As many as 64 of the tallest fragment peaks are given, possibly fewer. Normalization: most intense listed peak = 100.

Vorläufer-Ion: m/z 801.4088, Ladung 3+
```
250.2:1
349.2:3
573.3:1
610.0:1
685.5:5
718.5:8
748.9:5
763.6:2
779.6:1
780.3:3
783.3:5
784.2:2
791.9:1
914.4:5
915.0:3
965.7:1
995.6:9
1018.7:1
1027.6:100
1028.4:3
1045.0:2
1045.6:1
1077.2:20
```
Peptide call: LK[Label:13C(6)15N(2)]VPEPVNQNIYEM[Oxidation]NR[Label:13C(6)15N(4)]EER[Label:13C(6)15N(4)]
Probability: 0.60
Precursor neutral mass: 2401.205 Da
Annotated peaks: y14++ (914.4) | y16++ +PE (1027.6) | y16+++ (685.5) | y17++ +V (1077.2) | y17+++ (718.5) | b2 +LK[Label:13C(6)15N(2)] (250.2) | b3 +V (349.2) | b17++ (1045.0) | b9-H2O (995.6)

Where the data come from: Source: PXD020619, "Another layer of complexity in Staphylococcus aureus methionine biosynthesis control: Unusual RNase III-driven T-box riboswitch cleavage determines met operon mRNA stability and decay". Taxon: Staphylococcus aureus subsp. aureus str. Newman. The study examines how a T-box riboswitch and RNase III/RNase J-mediated RNA decay control the methionine biosynthesis operon metICFE-mdh in Staphylococcus aureus. For proteomics, bacteria grown in chemically defined medium without methionine were given methionine and sampled over time, both for label-free protein quantification and for protein half-life determination by a SILAC-style heavy/light arginine and lysine medium switch. Experimental condition: strain: Newman; material: cells; medium: chemically defined medium without methionine; treatment: methionine addition after methionine deprivation; dose: 10 mM methionine. Cleaved with trypsin. Fragments were measured at unit resolution, so match them within 0.5 m/z.